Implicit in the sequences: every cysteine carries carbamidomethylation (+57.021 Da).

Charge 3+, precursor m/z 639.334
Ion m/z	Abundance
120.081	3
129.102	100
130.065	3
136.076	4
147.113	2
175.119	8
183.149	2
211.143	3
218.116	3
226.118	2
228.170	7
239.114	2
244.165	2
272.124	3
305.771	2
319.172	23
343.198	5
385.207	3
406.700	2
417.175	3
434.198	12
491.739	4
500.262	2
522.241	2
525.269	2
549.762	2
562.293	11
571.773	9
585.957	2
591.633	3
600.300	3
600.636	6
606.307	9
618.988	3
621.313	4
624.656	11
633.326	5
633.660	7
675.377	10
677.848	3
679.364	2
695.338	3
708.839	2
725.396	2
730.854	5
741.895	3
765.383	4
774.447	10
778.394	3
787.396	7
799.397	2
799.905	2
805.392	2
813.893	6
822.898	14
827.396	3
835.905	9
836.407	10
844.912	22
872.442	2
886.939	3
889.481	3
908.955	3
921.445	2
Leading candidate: no confident match

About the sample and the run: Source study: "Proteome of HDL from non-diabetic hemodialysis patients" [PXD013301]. This one is from Homo sapiens. The study characterises the protein composition of HDL particles isolated from plasma of non-diabetic hemodialysis patients and compares it with HDL from healthy potential kidney donors. Label-free quantification identifies HDL proteins that are more or less abundant in hemodialysis patients. Recorded for this sample: material: HDL from plasma; clinical group: hemodialysis, non-diabetic. Digestion was done with trypsin. MS/MS acquired on Q Exactive.